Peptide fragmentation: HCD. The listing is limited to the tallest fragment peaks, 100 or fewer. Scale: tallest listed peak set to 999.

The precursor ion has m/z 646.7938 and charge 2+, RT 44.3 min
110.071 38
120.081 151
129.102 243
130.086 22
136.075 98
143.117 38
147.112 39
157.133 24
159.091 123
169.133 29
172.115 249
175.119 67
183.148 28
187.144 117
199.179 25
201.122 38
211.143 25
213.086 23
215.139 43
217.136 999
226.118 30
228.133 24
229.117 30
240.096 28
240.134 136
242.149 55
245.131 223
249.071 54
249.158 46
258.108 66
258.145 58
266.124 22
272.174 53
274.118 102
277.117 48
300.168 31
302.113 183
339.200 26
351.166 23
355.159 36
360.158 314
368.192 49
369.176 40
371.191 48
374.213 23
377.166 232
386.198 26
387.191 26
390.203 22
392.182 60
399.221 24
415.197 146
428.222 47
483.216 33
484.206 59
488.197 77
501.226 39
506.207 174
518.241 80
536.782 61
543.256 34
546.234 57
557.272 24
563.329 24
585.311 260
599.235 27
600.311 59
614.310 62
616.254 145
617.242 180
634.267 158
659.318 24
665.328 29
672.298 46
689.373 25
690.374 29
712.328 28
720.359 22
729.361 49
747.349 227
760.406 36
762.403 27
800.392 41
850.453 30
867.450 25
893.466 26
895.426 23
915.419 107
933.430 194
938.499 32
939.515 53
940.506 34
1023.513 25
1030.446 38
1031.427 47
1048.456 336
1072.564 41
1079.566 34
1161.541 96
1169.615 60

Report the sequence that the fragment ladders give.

The precursor sits at m/z 646.7938 with charge 2+, so the neutral mass is 1291.573 Da.

y series (read from the C-terminus; start 19.018, water plus a proton):
y2 249.071: +230.053 = possibly D + D
y3 377.166: +128.095 = K
y4 506.207: +129.041 = E
y5 634.267: +128.060 = Q
y6 747.349: +113.082 = L/I
y7 933.430: +186.081 = W
y8 1048.456: +115.026 = D
y9 1161.541: +113.085 = L/I
The gap from the last y ion to the whole peptide (MH+) is 131.04, which corresponds to M

Here is the b series, read from the N-terminus and starting from a proton (1.007):
b2 245.131: +244.124 = a mass that would fit F + P, or L/I + M
b3 360.158: +115.027 = D
b4 546.234: +186.076 = W
b5 659.318: +113.084 = L/I

Partial sequence: MLDWLQEK(230.053 Da). L = Leu or Ile.

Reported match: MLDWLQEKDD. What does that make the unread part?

Gap 230.053 -> DD (230.054)
Calculated mass 1291.575 Da; observed 1291.573 Da.

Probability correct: 99%
Fragment ions: 159.09: Imm-W; 201.12: int. LD-CO; 217.14: a2; 229.12: int. LD; 240.10: int. QE-H2O; 240.13: int. EK-H2O; 242.15: int. LQ; 245.13: b2; 249.07: y2; 258.11: int. QE; 258.15: int. EK; 272.17: int. WL-CO; 274.12: int. DW-CO; 300.17: int. WL; 302.11: int. DW; 360.16: b3; 371.19: int. LQE; 377.17: y3; 415.20: int. LDW; 488.20: y4-H2O; 501.23: int. QEKD; 506.21: y4; 518.24: a4; 543.26: int. DWLQ; 546.23: b4; 557.27: int. WLQE; 616.25: y5-H2O; 617.24: y5-NH3; 634.27: y5; 659.32: b5; 747.35: y6; 915.42: y7-H2O; 933.43: y7; 1030.45: y8-H2O; 1031.43: y8-NH3; 1048.46: y8; 1161.54: y9